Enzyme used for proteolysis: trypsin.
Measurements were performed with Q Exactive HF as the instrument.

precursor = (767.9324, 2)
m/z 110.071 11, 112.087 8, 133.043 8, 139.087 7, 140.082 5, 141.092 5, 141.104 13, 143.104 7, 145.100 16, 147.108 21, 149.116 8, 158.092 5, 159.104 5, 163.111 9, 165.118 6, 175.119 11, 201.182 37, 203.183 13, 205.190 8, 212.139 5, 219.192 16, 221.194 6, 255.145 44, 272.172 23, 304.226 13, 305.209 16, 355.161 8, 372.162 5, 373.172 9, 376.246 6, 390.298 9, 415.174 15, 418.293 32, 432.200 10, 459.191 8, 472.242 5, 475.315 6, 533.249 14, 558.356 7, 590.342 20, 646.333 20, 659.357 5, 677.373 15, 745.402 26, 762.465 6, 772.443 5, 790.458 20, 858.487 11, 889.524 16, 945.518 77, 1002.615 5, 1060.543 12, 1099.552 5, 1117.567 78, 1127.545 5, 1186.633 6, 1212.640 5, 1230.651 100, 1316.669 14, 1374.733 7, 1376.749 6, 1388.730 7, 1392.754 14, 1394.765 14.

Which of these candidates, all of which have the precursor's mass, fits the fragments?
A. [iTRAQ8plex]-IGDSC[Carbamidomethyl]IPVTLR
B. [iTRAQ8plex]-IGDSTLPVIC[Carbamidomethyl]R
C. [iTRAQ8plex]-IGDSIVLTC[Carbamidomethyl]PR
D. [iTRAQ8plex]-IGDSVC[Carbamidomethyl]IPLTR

C fits best. Matches among the b and y ions: 9 for A, 9 for B, 17 for C and 9 for D.

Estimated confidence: almost certain, 99%
Assigned peaks: 175.119 -> y1, 272.172 -> y2, 432.200 -> y3, 533.249 -> y4, 646.333 -> y5, 745.402 -> y6, 858.487 -> y7, 945.518 -> y8, 1060.543 -> y9, 1117.567 -> y10, 418.293 -> b1, 475.315 -> b2, 590.342 -> b3, 677.373 -> b4, 790.458 -> b5, 889.524 -> b6, 1002.615 -> b7, 158.092 -> y1-17, 255.145 -> y2-17, 415.174 -> y3-17, 1099.552 -> y10-18, 659.357 -> b4-18, 772.443 -> b5-18, 390.298 -> a1, 762.465 -> a5, 373.172 -> int. GDSI, 112.087 -> immonium R-17, 133.043 -> immonium C(cam), 305.209 -> whole tag